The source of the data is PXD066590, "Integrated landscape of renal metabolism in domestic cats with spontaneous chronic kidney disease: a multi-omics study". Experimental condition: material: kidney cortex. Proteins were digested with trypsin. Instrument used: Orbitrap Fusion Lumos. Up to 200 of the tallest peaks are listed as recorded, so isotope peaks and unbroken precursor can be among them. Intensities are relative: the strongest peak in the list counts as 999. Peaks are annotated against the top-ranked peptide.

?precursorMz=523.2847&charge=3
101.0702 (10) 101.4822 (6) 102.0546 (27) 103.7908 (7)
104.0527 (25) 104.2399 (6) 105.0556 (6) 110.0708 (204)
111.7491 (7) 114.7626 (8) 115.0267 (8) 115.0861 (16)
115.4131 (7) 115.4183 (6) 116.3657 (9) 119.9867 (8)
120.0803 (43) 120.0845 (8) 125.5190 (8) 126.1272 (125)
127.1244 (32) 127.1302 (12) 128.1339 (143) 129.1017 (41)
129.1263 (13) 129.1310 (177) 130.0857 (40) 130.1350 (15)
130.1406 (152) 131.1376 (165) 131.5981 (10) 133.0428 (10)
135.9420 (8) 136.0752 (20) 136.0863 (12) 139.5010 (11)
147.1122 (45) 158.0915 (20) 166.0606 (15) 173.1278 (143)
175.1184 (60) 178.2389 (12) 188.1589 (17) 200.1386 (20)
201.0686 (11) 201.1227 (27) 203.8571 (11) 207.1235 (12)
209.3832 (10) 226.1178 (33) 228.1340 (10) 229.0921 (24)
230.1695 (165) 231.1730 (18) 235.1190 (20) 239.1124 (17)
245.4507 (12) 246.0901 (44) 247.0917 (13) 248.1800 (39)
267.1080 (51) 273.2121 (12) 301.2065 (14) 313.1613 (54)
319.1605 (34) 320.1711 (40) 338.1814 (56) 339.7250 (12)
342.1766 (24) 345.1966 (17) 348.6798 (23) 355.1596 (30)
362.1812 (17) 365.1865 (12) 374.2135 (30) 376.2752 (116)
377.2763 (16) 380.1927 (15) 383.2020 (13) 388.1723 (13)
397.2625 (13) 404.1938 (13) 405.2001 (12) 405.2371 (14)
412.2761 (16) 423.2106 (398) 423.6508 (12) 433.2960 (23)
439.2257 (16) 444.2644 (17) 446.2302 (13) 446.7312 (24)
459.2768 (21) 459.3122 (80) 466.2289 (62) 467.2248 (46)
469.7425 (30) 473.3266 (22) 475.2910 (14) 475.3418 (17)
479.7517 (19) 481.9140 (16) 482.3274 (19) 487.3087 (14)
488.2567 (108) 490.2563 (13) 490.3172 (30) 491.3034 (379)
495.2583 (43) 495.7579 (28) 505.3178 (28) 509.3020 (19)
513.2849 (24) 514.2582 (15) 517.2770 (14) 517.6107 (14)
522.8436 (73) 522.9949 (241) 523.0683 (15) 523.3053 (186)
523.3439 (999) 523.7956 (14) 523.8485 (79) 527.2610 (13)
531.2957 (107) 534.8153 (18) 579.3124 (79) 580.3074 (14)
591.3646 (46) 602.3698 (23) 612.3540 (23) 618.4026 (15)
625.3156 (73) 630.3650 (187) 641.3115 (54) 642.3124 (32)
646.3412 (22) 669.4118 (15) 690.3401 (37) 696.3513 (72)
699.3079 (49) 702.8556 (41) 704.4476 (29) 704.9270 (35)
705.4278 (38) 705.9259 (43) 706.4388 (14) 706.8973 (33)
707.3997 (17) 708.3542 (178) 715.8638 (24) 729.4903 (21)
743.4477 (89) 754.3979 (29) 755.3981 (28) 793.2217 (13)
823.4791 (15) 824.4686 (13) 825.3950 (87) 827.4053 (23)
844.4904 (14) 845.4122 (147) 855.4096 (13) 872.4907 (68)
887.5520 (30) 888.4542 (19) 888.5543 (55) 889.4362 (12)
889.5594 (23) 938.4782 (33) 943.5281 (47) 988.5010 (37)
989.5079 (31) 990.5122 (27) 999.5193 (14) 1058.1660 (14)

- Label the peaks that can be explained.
  imm(Q)	101.07
imm(E)	102.05
imm(H)	110.07
reporter ion	126.13
reporter ion	127.12
reporter ion	127.13
reporter ion	128.13
reporter ion	129.13
reporter ion	129.13
reporter ion	130.14
reporter ion	130.14
reporter ion	131.14
y1-NH3	158.09
y1	175.12
intact tag	230.17
intact tag iso1	231.17
y5²⁺	313.16
b1	345.20
y6²⁺	348.68
y3	374.21
y7-H2O²⁺	404.19
b2	444.26
y8²⁺	469.74
y4	488.26
b3-H2O	513.28
precursor-H2O³⁺	517.28
precursor-NH3³⁺	517.61
b3	531.30
a4	602.37
b4-H2O	612.35
y5	625.32
b4	630.37
y6	696.35
b5	743.45
y7	825.40
a6	844.49
b6	872.49
y8	938.48
b7	943.53

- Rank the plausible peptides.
  - (tmt)-DVSVLEAHNQAR, probability 99%

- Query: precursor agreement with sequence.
  The theoretical value, m/z 523.2845, yields a relative error of +0.4 ppm.

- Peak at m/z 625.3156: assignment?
  At m/z 625.3156: y5, corresponding to the last 5 residues (HNQAR), charge 1+.

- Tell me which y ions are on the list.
  y1, y3, y4, y5, y6, y7 and y8.

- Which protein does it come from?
  PX domain-containing protein (HS1BP3, A0ABI7X2Y6), residues 149 to 160.